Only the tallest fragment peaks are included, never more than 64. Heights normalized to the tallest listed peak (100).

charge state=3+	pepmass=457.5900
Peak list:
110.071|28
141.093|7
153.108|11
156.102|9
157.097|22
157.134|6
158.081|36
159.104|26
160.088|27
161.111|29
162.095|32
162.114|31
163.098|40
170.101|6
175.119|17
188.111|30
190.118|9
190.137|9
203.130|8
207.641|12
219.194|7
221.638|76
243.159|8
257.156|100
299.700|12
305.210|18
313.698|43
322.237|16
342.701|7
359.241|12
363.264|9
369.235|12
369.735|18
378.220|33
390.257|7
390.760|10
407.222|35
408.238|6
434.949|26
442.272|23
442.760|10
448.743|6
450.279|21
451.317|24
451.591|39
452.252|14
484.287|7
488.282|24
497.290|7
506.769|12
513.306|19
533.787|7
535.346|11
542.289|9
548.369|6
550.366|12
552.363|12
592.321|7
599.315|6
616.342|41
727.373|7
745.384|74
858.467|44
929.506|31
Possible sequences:
1. (itraq8)-HALEQEAIR: strong
Formula: C52[13C]7H99N18[15N]O18 | Monoisotopic mass: 1369.7621 Da | Mass error: -10.1 ppm | Intensity explained: 50% | Bonds covered: 8 of 8 | Organism: Phaeodactylum tricornutum | Order taken from the database: none
Identified fragments: Imm-H 110.071, y1+ 175.119, b1++ 221.638, b2++ 257.156, tag ion 305.210, b3++ 313.698, y3+ 359.241, b4++ 378.220, b1+ 442.272, prec-H2O+++ 451.591, y4+ 488.282, b6++ 506.769, b2+ 513.306, b7++ 542.289, y5-NH3+ 599.315, y5+ 616.342, y6-H2O+ 727.373, y6+ 745.384, y7+ 858.467, y8+ 929.506

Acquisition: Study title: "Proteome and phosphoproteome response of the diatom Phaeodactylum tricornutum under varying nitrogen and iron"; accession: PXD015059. Material from Phaeodactylum tricornutum was analysed. Recorded for this sample: material: cells. Digestion of the proteins employed trypsin. What were the spectra measured on? LTQ Orbitrap Velos.